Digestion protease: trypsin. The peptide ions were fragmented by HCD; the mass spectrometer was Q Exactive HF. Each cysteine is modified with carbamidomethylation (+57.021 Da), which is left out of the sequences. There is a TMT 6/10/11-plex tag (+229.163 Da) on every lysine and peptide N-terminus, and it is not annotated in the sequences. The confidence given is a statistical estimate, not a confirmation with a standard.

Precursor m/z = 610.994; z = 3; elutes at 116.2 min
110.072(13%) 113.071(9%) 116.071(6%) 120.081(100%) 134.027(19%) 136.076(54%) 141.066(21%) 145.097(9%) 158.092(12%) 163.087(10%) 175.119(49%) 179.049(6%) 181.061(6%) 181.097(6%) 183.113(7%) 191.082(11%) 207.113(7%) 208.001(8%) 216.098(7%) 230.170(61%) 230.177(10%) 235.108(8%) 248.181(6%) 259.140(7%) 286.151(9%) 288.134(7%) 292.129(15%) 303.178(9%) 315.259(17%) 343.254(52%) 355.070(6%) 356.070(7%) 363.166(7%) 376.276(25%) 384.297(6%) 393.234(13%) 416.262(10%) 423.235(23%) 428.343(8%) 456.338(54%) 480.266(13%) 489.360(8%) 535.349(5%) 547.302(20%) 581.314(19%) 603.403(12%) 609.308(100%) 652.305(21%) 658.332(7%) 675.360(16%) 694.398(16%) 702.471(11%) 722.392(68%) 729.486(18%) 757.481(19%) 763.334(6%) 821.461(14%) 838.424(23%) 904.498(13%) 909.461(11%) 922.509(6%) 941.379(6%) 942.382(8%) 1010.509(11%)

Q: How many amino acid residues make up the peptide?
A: 13 amino acid residues.

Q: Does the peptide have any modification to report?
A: No modifications to list.

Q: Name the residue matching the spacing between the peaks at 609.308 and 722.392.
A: Peak-to-peak difference 113.084; matches leucine or isoleucine (L/I), residue mass 113.084.

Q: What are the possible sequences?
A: YSELVTAYQMLQR
P(correct): 99%

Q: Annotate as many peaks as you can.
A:
| m/z | ion |
|---|---|
| 136.076 | imm(Y) |
| 158.092 | y1-NH3 |
| 175.119 | y1 |
| 207.113 | int AY-CO |
| 230.170 | whole tag |
| 235.108 | int AY |
| 286.151 | y2-NH3 |
| 292.129 | int YQ |
| 303.178 | y2 |
| 363.166 | int AYQ |
| 393.234 | b1 |
| 416.262 | y3 |
| 480.266 | b2 |
| 547.302 | y4 |
| 581.314 | a3 |
| 609.308 | b3 |
| 658.332 | y5-NH3 |
| 675.360 | y5 |
| 694.398 | a4 |
| 722.392 | b4 |
| 821.461 | b5 |
| 838.424 | y6 |
| 904.498 | b6-H2O |
| 909.461 | y7 |
| 922.509 | b6 |
| 1010.509 | y8 |

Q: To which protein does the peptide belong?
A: Golgin subfamily A member 4 (GOLGA4, Q13439), residues 157 to 169.

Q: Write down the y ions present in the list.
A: y1, y2, y3, y4, y5, y6, y7 and y8.

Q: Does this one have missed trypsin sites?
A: No missed sites.